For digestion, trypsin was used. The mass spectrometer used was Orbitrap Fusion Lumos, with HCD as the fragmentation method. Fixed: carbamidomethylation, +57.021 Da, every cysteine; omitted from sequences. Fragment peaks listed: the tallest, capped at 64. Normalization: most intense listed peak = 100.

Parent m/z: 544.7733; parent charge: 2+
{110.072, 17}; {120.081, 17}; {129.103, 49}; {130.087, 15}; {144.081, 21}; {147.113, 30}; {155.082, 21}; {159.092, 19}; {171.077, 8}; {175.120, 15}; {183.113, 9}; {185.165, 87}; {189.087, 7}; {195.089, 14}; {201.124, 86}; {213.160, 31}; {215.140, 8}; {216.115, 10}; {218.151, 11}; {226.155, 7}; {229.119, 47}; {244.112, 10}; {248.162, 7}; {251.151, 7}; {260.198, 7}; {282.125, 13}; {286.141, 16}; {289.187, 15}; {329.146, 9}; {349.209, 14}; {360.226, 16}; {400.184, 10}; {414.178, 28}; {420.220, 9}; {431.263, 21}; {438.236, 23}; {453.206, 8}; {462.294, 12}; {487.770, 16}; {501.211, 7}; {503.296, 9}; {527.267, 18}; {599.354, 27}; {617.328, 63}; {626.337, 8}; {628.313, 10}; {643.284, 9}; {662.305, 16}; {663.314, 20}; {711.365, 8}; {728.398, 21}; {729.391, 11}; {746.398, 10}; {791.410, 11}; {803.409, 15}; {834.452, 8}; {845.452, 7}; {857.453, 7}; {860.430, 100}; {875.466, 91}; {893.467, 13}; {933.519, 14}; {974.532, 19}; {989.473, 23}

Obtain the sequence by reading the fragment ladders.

Charge 2+ and m/z 544.7733 put the neutral mass of the precursor at 1087.532 Da.

Reading the y ions from the C-terminus, with water plus a proton (19.018) as the start:
y1 147.113: +128.095 = K
y2 218.151: +71.038 = A
y3 289.187: +71.036 = A
y4 360.226: +71.039 = A
y5 431.263: +71.037 = A
y 617.328: +186.065 = a mass that would fit W, or A + D, or E + G
y 803.409: +186.081 = W
y 860.430: +57.021 = G
y 989.473: +129.043 = E
The whole peptide (MH+) lies 99.07 above the last y ion, matching V

b series (read from the N-terminus; start 1.007, a proton):
b2 229.119: +228.112 = a mass that would fit D + L/I, or E + V, or M + P
b3 286.141: +57.022 = G

Sequence with mass gaps: VEGW<186.065>AAAAK.

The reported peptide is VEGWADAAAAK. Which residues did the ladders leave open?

AD accounts for the 186.065 gap (calc. 186.064).
Total: 1087.530 Da calculated, 1087.532 Da from the precursor.

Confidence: 0.99
Peak assignments:
- y(1)-H2O, 129.103
- y(1)-NH3, 130.087
- y(1), 147.113
- imm W, 159.092
- a(2), 201.124
- y(2), 218.151
- b(2), 229.119
- b(3), 286.141
- y(3), 289.187
- int. ADAA, 329.146
- y(4), 360.226
- y(5), 431.263
- y(7), 617.328
- y(8), 803.409
- y(9), 860.430
- y(10), 989.473
Apparently also in the isolation window: IVFEHITTK, charge 2, m/z 544.31; its peaks: b(2) 213.160, y(2) 248.162, y(3) 349.209, y(4) 462.294, y(5) 599.354, y(6) 728.398, y(7) 875.466, y(8) 974.532